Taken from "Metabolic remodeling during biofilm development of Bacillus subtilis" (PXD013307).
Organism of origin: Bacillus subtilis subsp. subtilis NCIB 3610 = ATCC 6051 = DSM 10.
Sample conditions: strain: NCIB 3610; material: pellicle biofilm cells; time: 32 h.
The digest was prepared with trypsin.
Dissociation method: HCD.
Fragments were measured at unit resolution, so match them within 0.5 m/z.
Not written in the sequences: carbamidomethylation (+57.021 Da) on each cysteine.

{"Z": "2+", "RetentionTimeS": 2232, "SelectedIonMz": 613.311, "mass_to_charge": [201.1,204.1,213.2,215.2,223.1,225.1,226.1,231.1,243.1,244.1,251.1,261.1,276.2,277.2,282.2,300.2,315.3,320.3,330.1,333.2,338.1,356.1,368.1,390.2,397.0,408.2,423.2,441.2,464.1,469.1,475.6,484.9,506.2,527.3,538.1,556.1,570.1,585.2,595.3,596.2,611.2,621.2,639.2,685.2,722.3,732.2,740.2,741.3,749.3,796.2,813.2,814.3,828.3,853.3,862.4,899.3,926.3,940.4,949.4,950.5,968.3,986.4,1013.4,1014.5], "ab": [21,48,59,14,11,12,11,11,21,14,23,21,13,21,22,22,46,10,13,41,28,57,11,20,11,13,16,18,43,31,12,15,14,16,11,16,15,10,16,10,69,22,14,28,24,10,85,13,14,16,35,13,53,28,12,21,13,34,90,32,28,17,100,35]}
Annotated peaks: y2 +EK (276.2), y3 +F (423.2), y4 +M[+15.9949] (570.1), y5 +D (685.2), y6 +Q (813.2), y7 +L (926.3), y7++ (464.1), y8 +S (1013.4), b2 +LV (213.2), b3 +S (300.2), b3-H2O (282.2), y6 13C (814.3), y8 13C (1014.5)
Match: LVSLQDM[+15.9949]FEK
Match probability: 0.99
Mods: oxidation on M7 | Chemical formula: C54H88N12O18S | Calculated mass: 1224.6060 Da | Bond coverage: 7 of 9 | Organism: Bacillus subtilis | Stretches of unproven order: L1-V2, E9-K10